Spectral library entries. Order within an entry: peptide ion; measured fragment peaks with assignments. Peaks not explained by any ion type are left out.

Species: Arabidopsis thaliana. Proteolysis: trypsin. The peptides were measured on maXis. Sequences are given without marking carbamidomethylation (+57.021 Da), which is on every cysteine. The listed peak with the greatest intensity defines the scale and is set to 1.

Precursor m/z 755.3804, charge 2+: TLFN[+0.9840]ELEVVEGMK
1295.61   1.000 [y11] / 1148.55   0.998 [y10] / 791.39   0.699 [y7] / 904.48   0.687 [y8] / 563.28   0.427 [y5] / 464.22   0.365 [y4] / 392.15   0.278 [int(FN[+0.9840]E)] / 335.18   0.214 [y3] / 372.18   0.167 [int(ELE)] / 215.14   0.163 [b2] /
662.35   0.145 [y6] / 1034.52   0.143 [y9 iso1] / 477.24   0.126 [b4] / 773.39   0.122 [y7-H2O] / 1033.52   0.118 [y9]
Confidence in the match: firm, 99%